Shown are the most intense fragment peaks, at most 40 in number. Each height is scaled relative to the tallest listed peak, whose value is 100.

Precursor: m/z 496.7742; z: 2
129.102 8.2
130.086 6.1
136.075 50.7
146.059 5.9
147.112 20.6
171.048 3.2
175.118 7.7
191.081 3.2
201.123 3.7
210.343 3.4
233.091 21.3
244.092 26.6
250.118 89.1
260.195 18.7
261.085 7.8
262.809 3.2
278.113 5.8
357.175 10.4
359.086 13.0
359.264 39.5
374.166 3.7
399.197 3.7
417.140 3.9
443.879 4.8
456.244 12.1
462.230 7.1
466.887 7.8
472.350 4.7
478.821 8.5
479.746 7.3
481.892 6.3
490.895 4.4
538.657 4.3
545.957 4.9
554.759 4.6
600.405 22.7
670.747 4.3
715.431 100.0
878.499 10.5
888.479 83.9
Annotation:
y(1) +K 147.112
y(2) +L 260.195
y(3) +V 359.264
y(4) +I 472.350
y(5) +Q 600.405
y(6) +D 715.431
y(7) +Y 878.499
b(2) +NY 278.113
y(1)-H2O 129.102
y(1)-NH3 130.086
b(2)-NH3 261.085
a(2) 250.118
internal-DQ 244.092
internal-DQI 357.175
internal-DQIV 456.244
immonium Y 136.075
Top hit: NYDQIVLK [secure, 99%]
Formula: C45H73N11O14
Monoisotopic mass: 991.5338 Da
Explained intensity: 66%
Bonds covered: 7 of 7
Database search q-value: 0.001
Precursor neutral mass: 991.534 Da
Stretches of unproven order: none

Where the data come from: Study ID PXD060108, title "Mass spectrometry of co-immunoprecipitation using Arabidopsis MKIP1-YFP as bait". organism=Arabidopsis thaliana. Co-immunoprecipitation with anti-YFP beads coupled to shotgun proteomics was used to identify proteins bound to the plastid protein MKIP1 in Arabidopsis lines expressing MKIP1-YFP, with untransformed wild-type (Col-0) plants as controls. Three independent experiments with multiple replicate plants were analysed separately. Cleavage enzyme: trypsin. The data come from Q Exactive. Fragment peaks have been charge-reduced to 1+ wherever their charge could be determined.